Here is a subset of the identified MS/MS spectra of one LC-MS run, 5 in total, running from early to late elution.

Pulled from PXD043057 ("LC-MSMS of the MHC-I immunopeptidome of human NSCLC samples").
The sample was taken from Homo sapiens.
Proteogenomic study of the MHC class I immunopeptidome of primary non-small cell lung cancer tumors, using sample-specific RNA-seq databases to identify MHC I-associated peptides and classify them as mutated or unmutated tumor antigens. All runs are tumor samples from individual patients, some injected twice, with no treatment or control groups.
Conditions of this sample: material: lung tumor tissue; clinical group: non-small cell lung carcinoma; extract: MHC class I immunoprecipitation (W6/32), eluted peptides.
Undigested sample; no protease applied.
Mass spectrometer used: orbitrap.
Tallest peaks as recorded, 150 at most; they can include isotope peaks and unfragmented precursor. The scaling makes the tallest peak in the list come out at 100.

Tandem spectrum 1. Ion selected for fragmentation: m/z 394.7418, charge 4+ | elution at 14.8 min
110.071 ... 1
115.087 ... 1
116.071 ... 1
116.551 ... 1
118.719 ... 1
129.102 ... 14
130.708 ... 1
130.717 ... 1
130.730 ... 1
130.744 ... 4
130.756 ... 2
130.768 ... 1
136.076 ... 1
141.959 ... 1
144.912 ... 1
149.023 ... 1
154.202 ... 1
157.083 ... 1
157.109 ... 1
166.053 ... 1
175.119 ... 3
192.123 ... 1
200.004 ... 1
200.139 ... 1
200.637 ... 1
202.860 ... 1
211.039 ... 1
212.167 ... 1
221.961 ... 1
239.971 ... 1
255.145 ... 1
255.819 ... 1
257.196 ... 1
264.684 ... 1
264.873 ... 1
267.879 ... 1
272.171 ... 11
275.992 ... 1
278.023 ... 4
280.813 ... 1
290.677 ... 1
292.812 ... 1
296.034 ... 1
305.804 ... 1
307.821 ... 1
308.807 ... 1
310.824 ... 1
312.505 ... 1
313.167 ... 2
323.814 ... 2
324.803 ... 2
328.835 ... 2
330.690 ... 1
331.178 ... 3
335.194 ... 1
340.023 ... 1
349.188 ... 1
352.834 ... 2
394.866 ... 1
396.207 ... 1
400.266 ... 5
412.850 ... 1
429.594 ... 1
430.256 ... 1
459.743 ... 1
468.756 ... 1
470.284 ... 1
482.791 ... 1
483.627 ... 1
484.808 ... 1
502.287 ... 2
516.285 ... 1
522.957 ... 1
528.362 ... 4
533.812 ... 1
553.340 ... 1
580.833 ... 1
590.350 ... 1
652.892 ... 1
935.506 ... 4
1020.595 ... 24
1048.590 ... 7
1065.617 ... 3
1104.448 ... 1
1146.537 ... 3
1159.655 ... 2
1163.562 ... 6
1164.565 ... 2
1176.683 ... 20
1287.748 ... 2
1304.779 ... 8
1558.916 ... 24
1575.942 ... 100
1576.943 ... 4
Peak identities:
y(1)	175.119
y(2)	272.171
y(3)	400.266
y(3)²⁺	200.637
y(4)	528.362
y(4)²⁺	264.684
y(8)²⁺	484.808
y(9)²⁺	553.340
b(7)	935.506
b(7)³⁺	312.505
b(8)	1048.590
b(9)	1176.683
b(10)	1304.779
b(10)²⁺	652.892
y(1)-H2O	157.109
y(2)-NH3	255.145
y(3)-NH3²⁺	192.123
b(7)-NH3²⁺	459.743
b(8)-NH3²⁺	516.285
b(9)-NH3	1159.655
b(10)-NH3	1287.748
a(8)	1020.595
prec	1575.942
Imm-H	110.071
prec+i	1576.943
Peptide call: RKWHRNGIKKPR - 90%
Bonds covered: 7 of 11 | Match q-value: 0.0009 | Order not shown by the fragments: R1-W3, R5-G7

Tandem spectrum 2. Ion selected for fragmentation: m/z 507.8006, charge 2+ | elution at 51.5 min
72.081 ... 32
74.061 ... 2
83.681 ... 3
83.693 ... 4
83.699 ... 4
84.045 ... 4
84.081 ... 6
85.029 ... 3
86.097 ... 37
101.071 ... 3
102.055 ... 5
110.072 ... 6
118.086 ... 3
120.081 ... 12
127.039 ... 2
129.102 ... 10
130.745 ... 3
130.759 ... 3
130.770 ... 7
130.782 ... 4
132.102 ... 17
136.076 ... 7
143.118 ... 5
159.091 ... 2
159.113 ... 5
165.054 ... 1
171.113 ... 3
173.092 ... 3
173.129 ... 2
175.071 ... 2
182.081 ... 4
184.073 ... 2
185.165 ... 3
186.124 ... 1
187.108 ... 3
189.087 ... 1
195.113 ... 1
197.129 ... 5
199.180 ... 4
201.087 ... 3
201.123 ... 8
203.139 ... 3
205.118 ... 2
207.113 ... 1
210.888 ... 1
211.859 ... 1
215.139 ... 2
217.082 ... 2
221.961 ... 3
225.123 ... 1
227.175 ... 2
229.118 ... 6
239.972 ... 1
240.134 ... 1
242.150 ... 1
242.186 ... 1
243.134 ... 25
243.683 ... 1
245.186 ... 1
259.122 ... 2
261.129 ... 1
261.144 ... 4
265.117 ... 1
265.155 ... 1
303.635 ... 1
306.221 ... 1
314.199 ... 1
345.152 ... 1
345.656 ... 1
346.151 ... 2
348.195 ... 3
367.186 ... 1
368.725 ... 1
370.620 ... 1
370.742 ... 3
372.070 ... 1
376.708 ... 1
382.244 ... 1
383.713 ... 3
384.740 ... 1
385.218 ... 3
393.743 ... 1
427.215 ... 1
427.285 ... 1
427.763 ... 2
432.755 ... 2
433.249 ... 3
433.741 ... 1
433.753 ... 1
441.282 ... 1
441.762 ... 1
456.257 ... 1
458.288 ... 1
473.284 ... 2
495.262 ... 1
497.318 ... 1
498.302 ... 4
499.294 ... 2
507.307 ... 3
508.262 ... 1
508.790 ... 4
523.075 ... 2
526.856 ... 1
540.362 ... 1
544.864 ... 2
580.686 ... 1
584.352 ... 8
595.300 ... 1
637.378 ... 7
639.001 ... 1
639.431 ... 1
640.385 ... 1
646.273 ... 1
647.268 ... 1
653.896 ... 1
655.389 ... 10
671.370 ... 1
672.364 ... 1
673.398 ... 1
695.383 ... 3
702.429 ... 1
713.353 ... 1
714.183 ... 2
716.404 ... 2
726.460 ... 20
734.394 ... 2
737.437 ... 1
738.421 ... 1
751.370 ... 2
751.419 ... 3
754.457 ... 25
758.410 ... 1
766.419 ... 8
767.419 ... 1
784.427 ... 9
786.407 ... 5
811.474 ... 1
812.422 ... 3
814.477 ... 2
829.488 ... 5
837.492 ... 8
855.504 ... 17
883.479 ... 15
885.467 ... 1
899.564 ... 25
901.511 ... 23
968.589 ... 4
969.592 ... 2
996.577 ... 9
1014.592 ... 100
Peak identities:
y(1)	132.102
y(2)	261.144
y(7)²⁺	393.743
y(8)	899.564
b(2)	229.118
b(3)	385.218
b(4)	456.257
b(5)	584.352
b(6)	655.389
b(7)	754.457
y(2)-H2O	243.134
y(7)-H2O²⁺	384.740
y(8)-H2O²⁺	441.282
b(6)-H2O	637.378
b(7)-NH3	737.437
b(7)-H2O²⁺	368.725
b(8)-H2O²⁺	433.249
b(8)-NH3²⁺	433.741
a(2)	201.123
a(7)	726.460
prec-NH3²⁺	499.294
prec	1014.592
Imm-V	72.081
Imm-E-H2O	84.045
Imm-K-NH3	84.081
Imm-L/I	86.097
Imm-E	102.055
b(8)-H2O²⁺+i	433.753
Peptide call: DLRAKAVEL - 99%
Bonds covered: 8 of 8 | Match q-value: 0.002 | Order not shown by the fragments: none

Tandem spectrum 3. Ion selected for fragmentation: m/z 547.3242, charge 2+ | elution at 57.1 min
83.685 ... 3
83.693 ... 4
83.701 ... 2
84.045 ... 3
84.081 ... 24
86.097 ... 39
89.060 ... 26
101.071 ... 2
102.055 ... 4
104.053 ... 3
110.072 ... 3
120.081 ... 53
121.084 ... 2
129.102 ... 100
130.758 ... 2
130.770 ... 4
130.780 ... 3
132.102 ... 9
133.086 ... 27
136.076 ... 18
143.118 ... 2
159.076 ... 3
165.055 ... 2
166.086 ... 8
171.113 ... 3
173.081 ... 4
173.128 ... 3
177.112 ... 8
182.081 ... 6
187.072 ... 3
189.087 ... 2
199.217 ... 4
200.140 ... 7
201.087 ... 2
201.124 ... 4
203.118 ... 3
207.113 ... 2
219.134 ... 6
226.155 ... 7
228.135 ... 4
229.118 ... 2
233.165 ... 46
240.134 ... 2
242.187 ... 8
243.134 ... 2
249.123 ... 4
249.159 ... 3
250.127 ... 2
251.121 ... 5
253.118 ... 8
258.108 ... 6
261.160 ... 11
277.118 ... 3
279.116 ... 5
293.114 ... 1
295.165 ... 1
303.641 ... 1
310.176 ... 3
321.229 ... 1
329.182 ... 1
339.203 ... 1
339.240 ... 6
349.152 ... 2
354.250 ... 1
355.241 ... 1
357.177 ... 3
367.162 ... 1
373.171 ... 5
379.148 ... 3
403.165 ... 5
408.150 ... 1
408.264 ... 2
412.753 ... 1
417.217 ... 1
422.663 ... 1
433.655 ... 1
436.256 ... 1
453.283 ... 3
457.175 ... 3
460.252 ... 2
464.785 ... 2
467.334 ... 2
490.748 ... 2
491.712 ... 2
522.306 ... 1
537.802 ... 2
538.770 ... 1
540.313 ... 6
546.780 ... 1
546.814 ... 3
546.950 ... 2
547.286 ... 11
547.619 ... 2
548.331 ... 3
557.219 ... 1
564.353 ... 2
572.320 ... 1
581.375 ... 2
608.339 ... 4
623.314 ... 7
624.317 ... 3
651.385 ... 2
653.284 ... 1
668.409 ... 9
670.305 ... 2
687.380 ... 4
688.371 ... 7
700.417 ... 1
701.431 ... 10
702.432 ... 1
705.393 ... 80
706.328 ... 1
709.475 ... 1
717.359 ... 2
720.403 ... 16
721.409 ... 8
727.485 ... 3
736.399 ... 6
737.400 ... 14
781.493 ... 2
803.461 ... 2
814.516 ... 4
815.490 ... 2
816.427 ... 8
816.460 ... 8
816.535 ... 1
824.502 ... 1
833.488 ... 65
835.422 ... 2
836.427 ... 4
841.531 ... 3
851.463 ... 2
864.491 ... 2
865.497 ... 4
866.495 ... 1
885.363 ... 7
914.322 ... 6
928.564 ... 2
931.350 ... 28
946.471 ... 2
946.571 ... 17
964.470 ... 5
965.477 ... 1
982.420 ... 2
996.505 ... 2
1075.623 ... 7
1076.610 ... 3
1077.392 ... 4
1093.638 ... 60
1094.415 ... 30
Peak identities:
y(1)	166.086
y(2)	253.118
y(3)	367.162
y(5)	608.339
y(6)	705.393
y(7)	833.488
y(8)	946.571
b(2)	261.160
b(6)	727.485
b(7)	841.531
b(8)	928.564
b(8)²⁺	464.785
y(3)-H2O	349.152
y(6)-H2O	687.380
y(6)-NH3	688.371
y(7)-NH3	816.460
b(6)-H2O	709.475
b(6)-H2O²⁺	355.241
b(7)-NH3	824.502
b(7)-NH3²⁺	412.753
a(2)	233.165
prec	1093.638
int LKP	339.240
int KPK	354.250
int PKIN	453.283
int LKPK	467.334
int PKINS	540.313
Imm-K-NH3	84.081
Imm-L/I	86.097
Imm-F	120.081
Imm-F+i	121.084
Peptide call: FLKPKINSF - 99%
Bonds covered: 7 of 8 | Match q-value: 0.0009 | Order not shown by the fragments: K5-I6

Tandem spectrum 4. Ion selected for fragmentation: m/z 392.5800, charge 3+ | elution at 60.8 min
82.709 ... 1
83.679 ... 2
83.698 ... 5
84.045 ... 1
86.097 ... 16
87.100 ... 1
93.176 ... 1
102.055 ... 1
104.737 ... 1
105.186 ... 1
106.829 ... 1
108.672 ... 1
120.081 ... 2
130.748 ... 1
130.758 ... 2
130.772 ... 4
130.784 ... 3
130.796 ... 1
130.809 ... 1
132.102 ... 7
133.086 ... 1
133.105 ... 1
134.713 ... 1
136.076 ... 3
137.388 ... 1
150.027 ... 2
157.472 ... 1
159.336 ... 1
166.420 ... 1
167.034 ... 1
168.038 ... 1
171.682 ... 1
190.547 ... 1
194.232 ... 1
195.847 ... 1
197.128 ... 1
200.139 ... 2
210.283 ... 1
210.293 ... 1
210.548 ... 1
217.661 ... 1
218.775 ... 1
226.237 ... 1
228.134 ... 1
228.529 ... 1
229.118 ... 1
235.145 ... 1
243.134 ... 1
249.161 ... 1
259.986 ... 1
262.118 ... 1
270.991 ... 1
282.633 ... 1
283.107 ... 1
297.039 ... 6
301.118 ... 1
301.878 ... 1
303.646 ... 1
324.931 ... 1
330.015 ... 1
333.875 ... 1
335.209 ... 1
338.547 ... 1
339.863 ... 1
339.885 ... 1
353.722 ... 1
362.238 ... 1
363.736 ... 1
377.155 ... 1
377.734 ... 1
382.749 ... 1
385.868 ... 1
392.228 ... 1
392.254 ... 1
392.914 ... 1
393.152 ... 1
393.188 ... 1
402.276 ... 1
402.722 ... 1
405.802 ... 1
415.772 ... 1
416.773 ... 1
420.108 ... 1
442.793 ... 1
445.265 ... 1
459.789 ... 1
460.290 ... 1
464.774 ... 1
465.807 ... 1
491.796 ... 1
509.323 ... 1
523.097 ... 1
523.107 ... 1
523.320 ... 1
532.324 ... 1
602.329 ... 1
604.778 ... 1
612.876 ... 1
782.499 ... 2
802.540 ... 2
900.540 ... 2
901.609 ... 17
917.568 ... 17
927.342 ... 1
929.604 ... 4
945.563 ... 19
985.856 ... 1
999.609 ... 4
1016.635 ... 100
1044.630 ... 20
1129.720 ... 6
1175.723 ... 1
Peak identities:
y(1)	132.102
b(2)	229.118
b(5)²⁺	335.209
b(6)	782.499
b(7)	945.563
b(8)	1044.630
y(7)-NH3²⁺	465.807
b(4)-H2O	523.320
b(6)-H2O²⁺	382.749
b(7)-NH3²⁺	464.774
a(7)	917.568
a(8)	1016.635
prec	1175.723
Imm-L/I	86.097
Imm-Y	136.076
Imm-L/I+i	87.100
y(1)+i	133.105
Peptide call: DLRRKLYVL - 90%
Bonds covered: 5 of 8 | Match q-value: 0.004 | Order not shown by the fragments: D1-L2, R3-K5

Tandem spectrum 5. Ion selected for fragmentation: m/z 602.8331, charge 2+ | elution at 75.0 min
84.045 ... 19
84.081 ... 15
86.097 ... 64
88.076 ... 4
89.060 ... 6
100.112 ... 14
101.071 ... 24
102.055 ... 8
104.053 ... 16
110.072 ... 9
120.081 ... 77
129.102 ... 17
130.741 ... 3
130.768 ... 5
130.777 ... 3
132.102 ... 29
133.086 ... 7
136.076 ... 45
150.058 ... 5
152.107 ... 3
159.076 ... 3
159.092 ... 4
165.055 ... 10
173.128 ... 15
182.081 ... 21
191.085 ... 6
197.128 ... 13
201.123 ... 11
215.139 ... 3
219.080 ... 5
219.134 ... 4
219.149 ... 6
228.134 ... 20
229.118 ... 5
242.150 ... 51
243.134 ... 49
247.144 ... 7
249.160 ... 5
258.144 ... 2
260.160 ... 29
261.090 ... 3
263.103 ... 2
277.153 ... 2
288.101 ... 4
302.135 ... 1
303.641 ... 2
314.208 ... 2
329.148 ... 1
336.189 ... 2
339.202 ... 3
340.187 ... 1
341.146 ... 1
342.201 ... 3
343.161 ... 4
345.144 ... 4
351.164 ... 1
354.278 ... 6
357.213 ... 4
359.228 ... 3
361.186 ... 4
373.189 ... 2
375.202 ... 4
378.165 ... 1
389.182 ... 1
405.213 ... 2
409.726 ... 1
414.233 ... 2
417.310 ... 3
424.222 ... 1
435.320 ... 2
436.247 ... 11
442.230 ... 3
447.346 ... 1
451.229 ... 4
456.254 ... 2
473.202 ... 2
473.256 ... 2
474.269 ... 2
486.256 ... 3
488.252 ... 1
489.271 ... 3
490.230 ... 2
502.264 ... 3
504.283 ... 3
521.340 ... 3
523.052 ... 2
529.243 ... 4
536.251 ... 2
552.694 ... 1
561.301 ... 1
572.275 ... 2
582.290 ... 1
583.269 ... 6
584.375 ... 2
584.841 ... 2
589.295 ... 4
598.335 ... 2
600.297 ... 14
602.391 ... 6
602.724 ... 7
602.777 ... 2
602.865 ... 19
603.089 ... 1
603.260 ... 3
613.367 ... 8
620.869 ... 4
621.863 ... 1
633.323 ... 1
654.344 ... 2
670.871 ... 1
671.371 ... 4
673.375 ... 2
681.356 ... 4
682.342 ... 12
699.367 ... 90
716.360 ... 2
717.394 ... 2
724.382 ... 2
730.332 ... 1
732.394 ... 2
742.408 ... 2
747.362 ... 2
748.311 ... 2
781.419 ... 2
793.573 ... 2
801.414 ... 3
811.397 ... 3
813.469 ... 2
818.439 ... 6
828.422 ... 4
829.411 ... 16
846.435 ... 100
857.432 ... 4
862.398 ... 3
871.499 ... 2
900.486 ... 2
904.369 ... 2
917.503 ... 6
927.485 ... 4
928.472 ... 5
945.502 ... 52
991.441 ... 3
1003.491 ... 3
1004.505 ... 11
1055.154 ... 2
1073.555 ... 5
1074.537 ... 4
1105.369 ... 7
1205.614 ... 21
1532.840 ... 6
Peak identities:
y(1)	132.102
y(2)	260.160
y(3)	359.228
b(2)	258.144
b(3)	357.213
b(4)	486.256
b(5)	600.297
b(6)	699.367
b(7)	846.435
b(8)	945.502
b(8)²⁺	473.256
b(9)	1073.555
y(2)-H2O	242.150
y(2)-NH3	243.134
y(3)-NH3	342.201
y(4)-NH3	489.271
b(3)-H2O	339.202
b(3)-NH3	340.187
b(5)-H2O	582.290
b(5)-NH3	583.269
b(6)-H2O	681.356
b(6)-NH3	682.342
b(7)-H2O	828.422
b(7)-NH3	829.411
b(8)-H2O	927.485
b(8)-NH3	928.472
a(6)	671.371
a(7)	818.439
a(8)	917.503
int EV-CO	201.123
int VF-CO	219.149
int VQ	228.134
int EV	229.118
int VF	247.144
int VEN	343.161
int NVF	361.186
int FVQ	375.202
int VENV	442.230
int VFVQ	474.269
int ENVF	490.230
Imm-E-H2O	84.045
Imm-K-NH3	84.081
Imm-L/I	86.097
Imm-Q	101.071
Imm-E	102.055
Imm-F	120.081
Peptide call: KEVENVFVQL - 99%
Bonds covered: 8 of 9 | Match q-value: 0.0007 | Order not shown by the fragments: K1-E2